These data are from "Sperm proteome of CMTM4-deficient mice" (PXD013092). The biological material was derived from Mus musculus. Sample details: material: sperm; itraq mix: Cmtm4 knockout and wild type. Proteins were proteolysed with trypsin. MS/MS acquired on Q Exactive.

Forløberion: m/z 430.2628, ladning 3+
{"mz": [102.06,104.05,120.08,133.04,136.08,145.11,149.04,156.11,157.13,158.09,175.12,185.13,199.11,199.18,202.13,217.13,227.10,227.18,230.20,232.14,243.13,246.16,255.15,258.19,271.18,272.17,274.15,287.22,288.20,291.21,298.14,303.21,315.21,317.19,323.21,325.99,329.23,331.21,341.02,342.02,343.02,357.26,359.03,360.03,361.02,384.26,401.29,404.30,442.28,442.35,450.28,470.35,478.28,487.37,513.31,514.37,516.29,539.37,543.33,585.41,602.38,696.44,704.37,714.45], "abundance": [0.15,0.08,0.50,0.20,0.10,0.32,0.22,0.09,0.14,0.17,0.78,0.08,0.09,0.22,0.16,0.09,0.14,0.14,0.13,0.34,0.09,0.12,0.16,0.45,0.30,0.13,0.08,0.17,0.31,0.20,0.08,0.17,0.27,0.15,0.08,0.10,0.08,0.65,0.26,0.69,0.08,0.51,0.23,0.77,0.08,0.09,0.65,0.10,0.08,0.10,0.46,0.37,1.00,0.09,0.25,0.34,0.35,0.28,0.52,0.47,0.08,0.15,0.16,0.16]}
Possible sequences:
1. (+144.10)-SVFPEAIIIR (prob. 99%)
PTMs: an iTRAQ 4-plex tag on the N-terminus
Elemental formula: C58[13C]3H101N14[15N]O15
Theoretical neutral mass: 1287.7673 Da
Error: -0.5 ppm
Matched intensity: 50%
Bonds covered: 9 of 9
Taxon: Mus musculus
Identified fragments: 102.06 imm E; 120.08 imm F; 145.11 cleaved tag; 157.13 internal-AI-CO; 158.09 y1-NH3; 175.12 y1; 185.13 internal-AI; 199.11 internal-PE-CO; 199.18 internal-II-CO; 227.10 internal-PE; 227.18 internal-II; 232.14 b1; 271.18 y2-NH3; 288.20 y2; 298.14 internal-PEA; 303.21 a2; 331.21 b2; 384.26 y3-NH3; 401.29 y3; 450.28 a3; 478.28 b3; 514.37 y4; 585.41 y5; 696.44 y6-H2O; 704.37 b5; 714.45 y6